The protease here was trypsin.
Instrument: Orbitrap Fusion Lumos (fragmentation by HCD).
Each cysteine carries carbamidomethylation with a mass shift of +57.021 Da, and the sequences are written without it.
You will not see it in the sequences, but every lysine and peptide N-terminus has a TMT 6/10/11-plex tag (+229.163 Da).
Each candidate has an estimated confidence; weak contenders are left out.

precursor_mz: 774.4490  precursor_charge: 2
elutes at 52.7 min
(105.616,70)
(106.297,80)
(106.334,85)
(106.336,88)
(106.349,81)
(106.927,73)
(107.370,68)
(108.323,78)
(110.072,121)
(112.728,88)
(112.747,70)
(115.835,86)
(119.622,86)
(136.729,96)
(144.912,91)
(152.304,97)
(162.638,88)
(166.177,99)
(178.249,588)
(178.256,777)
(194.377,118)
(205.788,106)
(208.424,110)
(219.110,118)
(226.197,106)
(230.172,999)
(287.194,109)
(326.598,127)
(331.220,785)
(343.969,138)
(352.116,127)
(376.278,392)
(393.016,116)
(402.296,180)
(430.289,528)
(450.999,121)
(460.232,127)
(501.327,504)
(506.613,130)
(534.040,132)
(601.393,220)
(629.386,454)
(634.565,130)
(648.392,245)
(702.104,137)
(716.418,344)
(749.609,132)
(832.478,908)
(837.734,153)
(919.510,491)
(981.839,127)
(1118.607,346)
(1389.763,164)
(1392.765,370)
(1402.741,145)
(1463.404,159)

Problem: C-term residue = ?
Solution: Residue: lysine (K).

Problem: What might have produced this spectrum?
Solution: TVAQSPSGSQK (0.99)

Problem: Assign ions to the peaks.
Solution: 230.172 = tag ion, 331.220 = b1+, 376.278 = y1+, 402.296 = a2+, 430.289 = b2+, 501.327 = b3+, 601.393 = a4+, 629.386 = b4+, 648.392 = y4+, 716.418 = b5+, 832.478 = y6+, 919.510 = y7+, 1118.607 = y9+